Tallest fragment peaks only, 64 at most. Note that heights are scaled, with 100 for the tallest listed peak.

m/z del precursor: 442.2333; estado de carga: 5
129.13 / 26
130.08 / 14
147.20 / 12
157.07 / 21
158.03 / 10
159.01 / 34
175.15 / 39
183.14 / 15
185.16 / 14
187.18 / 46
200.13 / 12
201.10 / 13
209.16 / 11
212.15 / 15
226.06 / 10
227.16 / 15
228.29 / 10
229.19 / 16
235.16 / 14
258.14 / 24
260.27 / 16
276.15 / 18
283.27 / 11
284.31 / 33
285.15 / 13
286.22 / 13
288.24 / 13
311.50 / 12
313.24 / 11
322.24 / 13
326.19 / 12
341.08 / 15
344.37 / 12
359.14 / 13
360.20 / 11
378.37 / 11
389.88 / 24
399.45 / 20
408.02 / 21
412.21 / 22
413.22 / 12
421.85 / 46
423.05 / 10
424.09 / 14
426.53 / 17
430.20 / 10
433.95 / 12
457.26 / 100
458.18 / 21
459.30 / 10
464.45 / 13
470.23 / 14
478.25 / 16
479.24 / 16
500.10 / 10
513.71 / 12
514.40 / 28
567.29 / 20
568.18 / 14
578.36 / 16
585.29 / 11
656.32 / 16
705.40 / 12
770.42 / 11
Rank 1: M[Oxidation]KNPFAHLAEPLDAAQPGKR (99%)
Elemental formula: C97H155N29O28S
Monoisotopic mass: 2206.1317 Da
Mass error: -0.7 ppm
Matched intensity: 33%
Bonds covered: 9 of 19
Source protein: Cytoplasmic aconitate hydratase (Aco1, P28271)
Position in protein: 1-20
Taxon: Mus musculus
Precursor neutral mass: 2206.130 Da
Order not shown by the fragments: M1-K2, N3-A6, H7-A9, P11-A14, G18-K19
Interpreted peaks: y4 = 457.26 | b7++ or y8++ = 421.85 | y1 = 175.15 | b2-H2O = 258.14 | y4 iso1 = 458.18 | y1-H2O = 157.07 | y5-H2O = 567.29 | b2 = 276.15 | b8++ or y9++ = 478.25 | b10++ = 578.36 | y6 = 656.32 | b9++ = 513.71 | b6 = 705.40 | y3 = 360.20 | y5 = 585.29

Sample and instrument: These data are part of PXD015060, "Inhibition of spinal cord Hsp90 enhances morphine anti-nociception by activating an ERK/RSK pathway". The sample material stems from Mus musculus. Recorded for this sample: material: spinal cord lysate; extract: SDS-PAGE gel slice, in-gel trypsin digest. What were the spectra measured on? Orbitrap Fusion Lumos. Low-resolution MS/MS; allow 0.5 m/z on fragment masses.